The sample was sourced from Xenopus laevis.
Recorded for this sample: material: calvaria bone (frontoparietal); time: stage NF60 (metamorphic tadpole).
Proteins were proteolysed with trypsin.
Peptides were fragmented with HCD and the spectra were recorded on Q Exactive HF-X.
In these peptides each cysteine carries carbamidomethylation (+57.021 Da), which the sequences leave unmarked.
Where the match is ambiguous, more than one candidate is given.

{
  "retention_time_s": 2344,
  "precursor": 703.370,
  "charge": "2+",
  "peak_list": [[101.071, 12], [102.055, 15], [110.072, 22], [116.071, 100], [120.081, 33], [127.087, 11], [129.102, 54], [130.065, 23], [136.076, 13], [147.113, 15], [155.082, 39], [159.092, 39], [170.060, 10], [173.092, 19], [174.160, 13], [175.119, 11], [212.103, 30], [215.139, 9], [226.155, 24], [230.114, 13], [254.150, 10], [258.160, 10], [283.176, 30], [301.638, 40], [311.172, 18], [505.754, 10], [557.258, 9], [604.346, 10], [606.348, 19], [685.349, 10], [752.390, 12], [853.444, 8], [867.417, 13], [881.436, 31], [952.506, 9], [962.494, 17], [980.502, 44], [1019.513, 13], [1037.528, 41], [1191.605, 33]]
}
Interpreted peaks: imm Q = 101.071; imm E = 102.055; y1 = 116.071; int GPG = 212.103; y2 = 215.139; y3-18 = 254.150; int VGPG = 311.172; int PTTQE = 557.258; b7 = 752.390; a8 = 853.444; b8 = 881.436; a9 = 952.506; b9-18 = 962.494; b9 = 980.502; b10-18 = 1019.513; b10 = 1037.528; b12 = 1191.605
Candidates, best first:
1. LPNPTTQEVGPGVP (very likely)
PTMs: none
Matched intensity: 46%
Cleavages seen: 6 of 13
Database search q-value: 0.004